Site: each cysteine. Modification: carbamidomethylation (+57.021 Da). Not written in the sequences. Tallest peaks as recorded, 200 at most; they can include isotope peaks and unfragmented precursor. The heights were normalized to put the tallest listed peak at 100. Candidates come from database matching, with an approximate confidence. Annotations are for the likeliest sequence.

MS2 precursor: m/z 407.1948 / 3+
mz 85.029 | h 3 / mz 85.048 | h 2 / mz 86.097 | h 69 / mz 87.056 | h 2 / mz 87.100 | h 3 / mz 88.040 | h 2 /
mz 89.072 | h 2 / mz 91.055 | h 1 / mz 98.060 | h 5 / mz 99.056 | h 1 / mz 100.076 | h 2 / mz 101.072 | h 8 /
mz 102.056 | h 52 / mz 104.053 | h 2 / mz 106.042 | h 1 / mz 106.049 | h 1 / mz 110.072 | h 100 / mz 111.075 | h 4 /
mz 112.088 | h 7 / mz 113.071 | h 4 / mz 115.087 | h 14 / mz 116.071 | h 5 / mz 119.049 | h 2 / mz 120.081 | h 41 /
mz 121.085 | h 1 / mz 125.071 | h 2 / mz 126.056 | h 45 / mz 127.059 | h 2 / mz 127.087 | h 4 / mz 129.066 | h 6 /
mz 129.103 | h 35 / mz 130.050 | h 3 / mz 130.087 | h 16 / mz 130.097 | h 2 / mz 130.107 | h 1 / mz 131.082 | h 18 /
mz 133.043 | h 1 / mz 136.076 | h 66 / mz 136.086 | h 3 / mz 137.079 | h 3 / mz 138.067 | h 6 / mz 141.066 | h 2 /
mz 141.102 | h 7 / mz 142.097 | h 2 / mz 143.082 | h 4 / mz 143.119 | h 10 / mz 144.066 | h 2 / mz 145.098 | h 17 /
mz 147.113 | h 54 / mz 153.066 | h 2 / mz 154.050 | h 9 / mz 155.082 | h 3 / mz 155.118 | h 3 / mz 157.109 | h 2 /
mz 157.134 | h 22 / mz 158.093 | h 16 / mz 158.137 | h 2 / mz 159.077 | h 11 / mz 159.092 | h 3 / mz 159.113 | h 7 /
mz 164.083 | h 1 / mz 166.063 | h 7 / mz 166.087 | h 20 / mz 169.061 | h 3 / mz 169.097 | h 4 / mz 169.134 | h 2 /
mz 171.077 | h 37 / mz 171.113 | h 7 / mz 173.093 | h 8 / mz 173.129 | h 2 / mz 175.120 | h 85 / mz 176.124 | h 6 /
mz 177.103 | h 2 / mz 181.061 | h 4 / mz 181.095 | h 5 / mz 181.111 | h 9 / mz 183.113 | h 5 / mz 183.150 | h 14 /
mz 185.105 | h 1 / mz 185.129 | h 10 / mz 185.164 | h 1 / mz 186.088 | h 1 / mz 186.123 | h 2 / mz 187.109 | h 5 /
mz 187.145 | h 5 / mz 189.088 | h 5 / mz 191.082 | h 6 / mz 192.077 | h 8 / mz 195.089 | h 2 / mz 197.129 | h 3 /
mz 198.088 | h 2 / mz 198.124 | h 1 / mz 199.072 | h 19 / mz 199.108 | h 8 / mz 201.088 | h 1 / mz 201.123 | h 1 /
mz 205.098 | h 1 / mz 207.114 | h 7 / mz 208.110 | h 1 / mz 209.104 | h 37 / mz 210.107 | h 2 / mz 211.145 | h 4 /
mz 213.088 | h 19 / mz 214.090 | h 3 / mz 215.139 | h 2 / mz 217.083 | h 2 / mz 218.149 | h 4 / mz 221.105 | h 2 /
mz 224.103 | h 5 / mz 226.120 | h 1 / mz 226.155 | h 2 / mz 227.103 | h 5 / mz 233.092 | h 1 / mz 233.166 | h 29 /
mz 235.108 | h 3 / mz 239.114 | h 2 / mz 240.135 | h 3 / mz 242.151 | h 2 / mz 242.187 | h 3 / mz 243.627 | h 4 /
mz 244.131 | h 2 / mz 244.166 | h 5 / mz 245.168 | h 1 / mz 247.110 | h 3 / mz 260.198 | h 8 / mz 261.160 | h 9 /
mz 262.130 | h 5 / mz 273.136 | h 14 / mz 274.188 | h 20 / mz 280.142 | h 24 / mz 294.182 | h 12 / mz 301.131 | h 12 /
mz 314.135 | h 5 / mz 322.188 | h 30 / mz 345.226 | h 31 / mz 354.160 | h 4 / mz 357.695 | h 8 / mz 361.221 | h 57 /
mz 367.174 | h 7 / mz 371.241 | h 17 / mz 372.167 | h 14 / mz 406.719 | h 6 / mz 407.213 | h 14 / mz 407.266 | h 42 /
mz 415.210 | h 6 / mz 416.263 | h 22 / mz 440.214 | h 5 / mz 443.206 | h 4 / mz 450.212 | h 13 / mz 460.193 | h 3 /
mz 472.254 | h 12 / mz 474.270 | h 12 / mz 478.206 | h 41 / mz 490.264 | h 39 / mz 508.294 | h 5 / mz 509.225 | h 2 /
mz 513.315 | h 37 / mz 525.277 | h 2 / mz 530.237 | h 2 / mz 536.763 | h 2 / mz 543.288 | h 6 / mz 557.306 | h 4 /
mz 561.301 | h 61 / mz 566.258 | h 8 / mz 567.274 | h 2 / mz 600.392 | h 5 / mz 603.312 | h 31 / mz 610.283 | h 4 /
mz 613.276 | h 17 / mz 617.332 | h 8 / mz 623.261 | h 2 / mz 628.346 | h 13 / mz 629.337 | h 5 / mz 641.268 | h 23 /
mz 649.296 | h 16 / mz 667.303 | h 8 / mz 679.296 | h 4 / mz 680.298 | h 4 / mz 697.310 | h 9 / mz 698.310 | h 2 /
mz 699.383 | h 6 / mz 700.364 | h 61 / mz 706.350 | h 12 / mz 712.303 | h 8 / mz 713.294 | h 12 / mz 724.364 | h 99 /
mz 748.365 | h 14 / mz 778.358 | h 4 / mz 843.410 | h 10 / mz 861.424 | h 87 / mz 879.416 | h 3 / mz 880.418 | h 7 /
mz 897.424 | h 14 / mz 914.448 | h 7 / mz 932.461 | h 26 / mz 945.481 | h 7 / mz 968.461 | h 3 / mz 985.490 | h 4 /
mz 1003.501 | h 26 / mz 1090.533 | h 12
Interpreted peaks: {"102.056": "a1", "110.072": "H immonium", "111.075": "H immonium+i", "112.088": "R-NH3 immonium", "115.087": "int(AA-CO)", "131.082": "int(SA-CO)", "136.076": "Y immonium", "137.079": "Y immonium+i", "141.066": "int(SA-H2O)", "143.082": "int(AA)", "157.109": "y1-H2O", "158.093": "y1-NH3", "159.077": "int(SA)", "159.113": "int(SV-CO)", "169.097": "int(SV-H2O)", "173.093": "int(AE-CO)", "175.120": "y1", "176.124": "y1+i", "181.111": "int(AH-CO)", "187.109": "int(SV)", "189.088": "a2", "199.072": "b2-H2O", "201.088": "int(AE)", "207.114": "int(YA-CO)", "209.104": "int(AH)", "210.107": "int(AH)+i", "217.083": "b2", "235.108": "int(YA)", "273.136": "int(HY-CO)", "274.188": "y2", "280.142": "int(AAH)", "301.131": "int(HY)", "361.221": "y3", "367.174": "int(SAAH)", "372.167": "int(AHY)", "443.206": "int(AAHY)", "472.254": "y4-H2O", "478.206": "b5-H2O", "490.264": "y4", "536.763": "y10-H2O(2+)", "543.288": "y5-H2O", "561.301": "y5", "641.268": "b6-H2O", "706.350": "y6-H2O", "712.303": "b7-H2O", "724.364": "y6", "843.410": "y7-H2O", "861.424": "y7", "914.448": "y8-H2O", "932.461": "y8", "985.490": "y9-H2O", "1003.501": "y9", "1090.533": "y10"}
Putative peptide: ESAAHYAESVR
Assignment confidence: 99%
Modified residues: none
Elemental formula: C51H78N16O19
Monoisotopic mass: 1218.5629 Da
Share of listed intensity explained: 47%
Protein: Peptidase M48 domain-containing protein (SRIMR7_27210, A0ABY3Z8P2)
Protein's organism: Streptomyces rimosus
Observed mass: 1218.563 Da

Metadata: Sample from Streptomyces rimosus subsp. rimosus. Sample conditions: material: cells. Digestion protease: trypsin. The spectra were recorded on Q Exactive HF. The software merged each recognised isotope cluster into one peak at charge 1.